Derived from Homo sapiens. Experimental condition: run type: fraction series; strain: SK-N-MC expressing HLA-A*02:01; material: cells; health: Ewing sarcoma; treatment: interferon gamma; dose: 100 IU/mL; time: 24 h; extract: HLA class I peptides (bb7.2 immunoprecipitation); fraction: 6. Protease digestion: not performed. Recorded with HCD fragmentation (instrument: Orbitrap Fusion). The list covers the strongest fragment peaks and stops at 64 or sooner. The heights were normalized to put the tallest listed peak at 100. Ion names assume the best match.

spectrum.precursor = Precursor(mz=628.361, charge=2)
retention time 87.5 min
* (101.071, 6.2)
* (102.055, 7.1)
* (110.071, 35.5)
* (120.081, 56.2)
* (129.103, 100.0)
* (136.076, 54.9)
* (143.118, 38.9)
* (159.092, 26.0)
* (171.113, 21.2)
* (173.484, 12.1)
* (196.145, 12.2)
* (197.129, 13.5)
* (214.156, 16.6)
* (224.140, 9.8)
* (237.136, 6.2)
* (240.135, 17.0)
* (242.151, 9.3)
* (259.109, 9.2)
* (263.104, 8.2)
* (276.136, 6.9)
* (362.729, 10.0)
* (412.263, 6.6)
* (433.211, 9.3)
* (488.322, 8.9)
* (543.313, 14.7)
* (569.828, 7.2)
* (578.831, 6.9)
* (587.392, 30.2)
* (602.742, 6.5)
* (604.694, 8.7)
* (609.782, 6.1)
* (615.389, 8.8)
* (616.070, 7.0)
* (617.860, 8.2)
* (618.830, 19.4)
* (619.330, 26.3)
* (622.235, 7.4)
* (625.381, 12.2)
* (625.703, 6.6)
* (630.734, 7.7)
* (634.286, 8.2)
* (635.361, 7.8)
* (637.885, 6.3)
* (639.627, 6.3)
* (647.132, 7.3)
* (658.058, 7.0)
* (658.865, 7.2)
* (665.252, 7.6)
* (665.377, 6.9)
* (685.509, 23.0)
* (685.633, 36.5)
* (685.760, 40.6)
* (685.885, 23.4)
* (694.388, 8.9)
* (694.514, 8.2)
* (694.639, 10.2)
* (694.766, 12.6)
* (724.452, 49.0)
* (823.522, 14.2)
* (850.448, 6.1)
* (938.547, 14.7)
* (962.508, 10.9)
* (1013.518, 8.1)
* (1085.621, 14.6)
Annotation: 587.392 y5+ | 724.452 y6+ | 362.729 y6++ | 823.522 y7+ | 412.263 y7++ | 938.547 y8+ | 1085.621 y9+ | 543.313 y9++ | 171.113 b2+ | 433.211 b4+ | 569.828 b10++ | 143.118 a2+ | 110.071 immonium H | 120.081 immonium F
Candidates:
* GLFDVHSILRV, probability 99%
Modifications: none
Matched intensity: 31%
Bond coverage: 6 of 10
Protein's organism: Homo sapiens
Residues the ladder does not order: G1-L2, S7-R10